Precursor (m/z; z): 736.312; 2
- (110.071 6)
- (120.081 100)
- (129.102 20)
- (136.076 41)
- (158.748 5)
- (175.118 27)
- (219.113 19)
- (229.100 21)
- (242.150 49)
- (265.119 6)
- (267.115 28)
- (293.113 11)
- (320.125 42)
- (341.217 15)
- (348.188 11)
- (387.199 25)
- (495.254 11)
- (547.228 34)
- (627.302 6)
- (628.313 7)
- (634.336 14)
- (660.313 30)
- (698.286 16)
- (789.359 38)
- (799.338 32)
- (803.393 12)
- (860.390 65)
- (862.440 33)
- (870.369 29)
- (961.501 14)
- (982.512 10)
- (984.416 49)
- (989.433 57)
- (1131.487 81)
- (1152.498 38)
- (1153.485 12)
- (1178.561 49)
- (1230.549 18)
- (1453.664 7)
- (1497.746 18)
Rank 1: DGFYEAELC(cam)PDR [99%]
Formula: C63H90N16O23S
Share of listed intensity explained: 46%
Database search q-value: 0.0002
Species: Homo sapiens
Residues the ladder does not order: D1-F3, P10-D11
What each peak is:
120.08 immonium F
860.39 y_7
989.43 y_8
320.13 b_3
136.08 immonium Y
1152.50 y_9
789.36 y_6
547.23 y_4
660.31 y_5
175.12 y_1
387.20 y_3
293.11 YE internal
265.12 YE-CO internal

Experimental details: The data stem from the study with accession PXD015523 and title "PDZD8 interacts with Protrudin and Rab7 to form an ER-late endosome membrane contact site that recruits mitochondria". Derived from Homo sapiens. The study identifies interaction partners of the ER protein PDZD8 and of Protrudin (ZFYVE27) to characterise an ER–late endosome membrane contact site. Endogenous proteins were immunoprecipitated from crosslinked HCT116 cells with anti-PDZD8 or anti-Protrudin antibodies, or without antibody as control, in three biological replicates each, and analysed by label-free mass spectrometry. The peptides come from proteins digested with trypsin. These spectra were measured on Q Exactive Plus. Note that fragments of known charge are reported as if singly charged.